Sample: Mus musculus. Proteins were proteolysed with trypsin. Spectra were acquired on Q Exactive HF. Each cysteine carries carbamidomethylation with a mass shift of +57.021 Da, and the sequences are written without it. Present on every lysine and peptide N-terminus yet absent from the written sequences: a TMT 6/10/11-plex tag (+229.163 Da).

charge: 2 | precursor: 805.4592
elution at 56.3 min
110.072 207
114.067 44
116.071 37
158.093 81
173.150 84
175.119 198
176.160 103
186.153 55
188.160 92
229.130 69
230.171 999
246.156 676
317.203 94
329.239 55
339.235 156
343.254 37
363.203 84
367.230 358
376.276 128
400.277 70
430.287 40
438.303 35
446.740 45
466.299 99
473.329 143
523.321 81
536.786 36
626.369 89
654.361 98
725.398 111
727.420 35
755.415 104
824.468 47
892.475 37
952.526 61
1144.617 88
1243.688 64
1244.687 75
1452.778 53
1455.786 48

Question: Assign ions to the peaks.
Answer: {"whole tag": 230.171, "y2": 246.156, "b1": 367.230, "immonium H": 110.072, "y1": 175.119, "a1": 339.235, "b5": 725.398, "b2": 466.299, "b4": 654.361, "a4": 626.369, "y12": 1144.617, "y1-NH3": 158.093, "b3": 523.321, "y13 M+1": 1244.687, "y2-NH3": 229.130, "y13": 1243.688, "b8": 952.526, "b6": 824.468, "a2": 438.303}

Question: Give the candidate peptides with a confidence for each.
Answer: HVGMAVAGLLADAR
How sure: 0.99